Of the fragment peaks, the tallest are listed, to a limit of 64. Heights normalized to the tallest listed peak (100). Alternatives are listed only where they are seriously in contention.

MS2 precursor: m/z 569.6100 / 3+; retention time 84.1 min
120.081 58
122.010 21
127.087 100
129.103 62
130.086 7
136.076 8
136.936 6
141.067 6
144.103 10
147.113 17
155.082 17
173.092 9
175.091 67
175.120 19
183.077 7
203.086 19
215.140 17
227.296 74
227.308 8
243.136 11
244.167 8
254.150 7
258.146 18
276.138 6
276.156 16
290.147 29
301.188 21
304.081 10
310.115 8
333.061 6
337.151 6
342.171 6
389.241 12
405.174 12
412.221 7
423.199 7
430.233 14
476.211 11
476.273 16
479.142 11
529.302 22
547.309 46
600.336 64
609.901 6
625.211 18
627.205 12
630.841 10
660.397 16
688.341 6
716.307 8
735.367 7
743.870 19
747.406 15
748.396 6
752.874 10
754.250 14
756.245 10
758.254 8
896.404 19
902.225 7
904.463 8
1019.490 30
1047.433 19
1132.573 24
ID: AMEDKIDDEIASLEK
Confidence: very high
Runners-up: none
Mods: none | Calculated monoisotopic mass: 1705.8080 Da | Precursor mass error: +0.1 ppm | Share of listed intensity explained: 38% | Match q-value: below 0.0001 | Neutral mass: 1705.808 Da | Order not shown by the fragments: A1-M2, E3-D4, D8-E9
Matched peaks:
- y1-H2O+, 129.103
- y1-NH3+, 130.086
- y1+, 147.113
- a2+, 175.091
- b2+, 203.086
- y2-H2O+, 258.146
- y2+, 276.156
- y3+, 389.241
- y4+, 476.273
- y5-H2O+, 529.302
- y5+, 547.309
- y11++, 630.841
- y6+, 660.397
- b6+, 688.341
- y13-H2O++, 743.870
- y13++, 752.874
- y8+, 904.463
- y9+, 1019.490
- b9+, 1047.433
- y10+, 1132.573

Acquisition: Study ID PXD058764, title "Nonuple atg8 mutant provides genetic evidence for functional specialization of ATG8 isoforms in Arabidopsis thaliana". Origin (species): Arabidopsis thaliana. Sample details: strain: Col-0; material: seedlings, 7-day-old; extract: streptavidin pull-down of biotinylated proteins, on-bead trypsin digest. Digestion was done with trypsin. Fragment spectra were generated by HCD and measured on Orbitrap Exploris 480.